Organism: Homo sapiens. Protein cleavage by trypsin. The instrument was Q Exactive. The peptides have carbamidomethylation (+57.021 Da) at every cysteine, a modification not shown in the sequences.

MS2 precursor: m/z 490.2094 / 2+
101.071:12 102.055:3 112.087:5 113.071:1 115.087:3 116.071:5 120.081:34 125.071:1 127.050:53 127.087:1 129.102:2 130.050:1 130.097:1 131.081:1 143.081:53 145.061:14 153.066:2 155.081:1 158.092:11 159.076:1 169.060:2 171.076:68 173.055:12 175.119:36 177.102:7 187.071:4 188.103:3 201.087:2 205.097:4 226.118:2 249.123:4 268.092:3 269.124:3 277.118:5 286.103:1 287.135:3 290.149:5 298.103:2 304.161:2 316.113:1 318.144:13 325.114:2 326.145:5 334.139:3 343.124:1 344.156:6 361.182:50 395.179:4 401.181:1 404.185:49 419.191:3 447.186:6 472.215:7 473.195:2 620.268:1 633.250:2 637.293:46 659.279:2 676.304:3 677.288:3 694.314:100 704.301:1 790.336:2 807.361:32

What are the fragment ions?
102.055 Imm-E; 112.087 Imm-R-NH3; 120.081 Imm-F; 143.081 internal-P[Oxidation]G-CO; 145.061 a2; 158.092 y1-NH3; 159.076 internal-EG-CO; 169.060 internal-EG-H2O; 171.076 internal-P[Oxidation]G; 173.055 b2; 175.119 y1; 177.102 internal-GF-CO; 187.071 internal-EG; 205.097 internal-GF; 249.123 internal-FE-CO; 268.092 b3-H2O; 277.118 internal-FE; 286.103 b3; 287.135 y2-NH3; 298.103 internal-EGE-H2O; 304.161 y2; 316.113 internal-EGE; 318.144 internal-P[Oxidation]GF; 325.114 b4-H2O; 334.139 internal-GFE; 343.124 b4; 344.156 y3-NH3; 361.182 y3; 395.179 y7-H2O++; 404.185 y7++; 447.186 internal-P[Oxidation]GFE; 472.215 y4-H2O; 473.195 y4-NH3; 620.268 y5-NH3; 633.250 internal-P[Oxidation]GFEGE; 637.293 y5; 676.304 y6-H2O; 677.288 y6-NH3; 694.314 y6; 790.336 y7-NH3; 807.361 y7

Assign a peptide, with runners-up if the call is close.
1. GDP[Oxidation]GFEGER, 0.90

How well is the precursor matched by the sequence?
From the calculated m/z, 490.2094, an error of 0.0 ppm follows.